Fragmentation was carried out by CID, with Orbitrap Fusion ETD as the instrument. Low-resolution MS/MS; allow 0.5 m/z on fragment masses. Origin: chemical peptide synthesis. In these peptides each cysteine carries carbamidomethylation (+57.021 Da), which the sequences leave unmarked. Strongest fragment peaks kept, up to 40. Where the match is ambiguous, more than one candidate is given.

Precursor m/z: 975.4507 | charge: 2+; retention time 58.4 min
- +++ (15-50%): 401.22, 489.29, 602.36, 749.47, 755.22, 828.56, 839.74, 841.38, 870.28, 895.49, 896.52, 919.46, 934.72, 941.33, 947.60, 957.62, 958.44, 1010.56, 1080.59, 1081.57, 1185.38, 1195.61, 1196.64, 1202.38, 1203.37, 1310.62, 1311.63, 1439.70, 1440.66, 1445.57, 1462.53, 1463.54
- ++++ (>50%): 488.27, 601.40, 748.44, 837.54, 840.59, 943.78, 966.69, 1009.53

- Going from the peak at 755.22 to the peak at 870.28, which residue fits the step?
  The gap is 115.06, which matches aspartate (D), residue mass 115.03.

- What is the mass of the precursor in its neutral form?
  The calculation (m/z − 1.00728) × 2 returns 1948.887 Da.

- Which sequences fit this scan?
  FESM[Oxidation]EDDANFFLSLIR
Estimated confidence: very high

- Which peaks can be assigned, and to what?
  401.22: y3 | 488.27: y4 | 601.40: y5 | 748.44: y6 | 895.49: y7 | 1009.53: y8 | 1080.59: y9 | 1195.61: y10 | 1310.62: y11 | 1439.70: y12 | 837.54: y14 2+ | 755.22: b6 | 870.28: b7 | 941.33: b8 | 1202.38: b10 | 1462.53: b12 | 828.56: y14-H2O 2+ | 1185.38: b10-NH3 | 1445.57: b12-NH3 | 966.69: precursor-H2O 2+ | 489.29: y4 isotope | 602.36: y5 isotope | 749.47: y6 isotope | 896.52: y7 isotope | 1010.56: y8 isotope | 1081.57: y9 isotope | 1196.64: y10 isotope | 1203.37: b10 isotope | 1311.63: y11 isotope | 1440.66: y12 isotope | 1463.54: b12 isotope

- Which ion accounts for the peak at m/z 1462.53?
  That peak, m/z 1462.53, is b12: the first 12 residues (FESMEDDANFFL), charge 1+.

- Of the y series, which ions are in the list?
  y3, y4, y5, y6, y7, y8, y9, y10, y11, y12 and y14.

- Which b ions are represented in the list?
  b6, b7, b8, b10 and b12.